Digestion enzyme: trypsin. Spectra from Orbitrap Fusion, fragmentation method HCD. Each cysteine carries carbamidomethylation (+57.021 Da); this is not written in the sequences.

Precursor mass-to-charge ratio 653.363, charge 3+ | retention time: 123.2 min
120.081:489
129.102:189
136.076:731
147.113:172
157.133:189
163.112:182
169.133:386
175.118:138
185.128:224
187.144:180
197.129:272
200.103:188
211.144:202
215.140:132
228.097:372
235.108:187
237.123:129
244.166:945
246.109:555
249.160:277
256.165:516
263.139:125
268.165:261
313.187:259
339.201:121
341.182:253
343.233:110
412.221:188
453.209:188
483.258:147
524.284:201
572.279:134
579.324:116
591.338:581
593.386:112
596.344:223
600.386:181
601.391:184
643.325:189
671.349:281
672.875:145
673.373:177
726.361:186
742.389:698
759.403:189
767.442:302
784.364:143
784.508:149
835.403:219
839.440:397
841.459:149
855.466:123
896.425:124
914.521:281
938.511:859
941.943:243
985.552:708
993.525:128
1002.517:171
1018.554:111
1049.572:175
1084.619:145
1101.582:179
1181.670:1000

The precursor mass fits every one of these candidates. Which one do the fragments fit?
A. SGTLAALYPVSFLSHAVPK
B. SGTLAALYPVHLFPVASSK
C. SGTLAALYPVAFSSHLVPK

Choice C (SGTLAALYPVAFSSHLVPK).

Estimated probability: 99%
Explained peaks: 1181.67 = y11, 244.17 = y2, 136.08 = immonium Y, 985.55 = y9, 591.34 = y11^2, 246.11 = b3, 256.17 = int. LAA, 120.08 = immonium F, 169.13 = int. PV-CO, 228.10 = b3-H2O, 767.44 = y7, 914.52 = y8, 197.13 = int. PV, 268.17 = int. PVA, 341.18 = b4-H2O, 185.13 = int. LA, 596.34 = b7-H2O, 129.10 = y1-H2O, 759.40 = b8-H2O, 157.13 = int. LA-CO, 412.22 = b5-H2O, 235.11 = int. FS, 187.14 = int. TL-CO, 673.37 = y12^2+i, 147.11 = y1, 483.26 = b6-H2O, 672.88 = y12^2, 1084.62 = y10, 215.14 = int. TL, 593.39 = y5, 343.23 = y3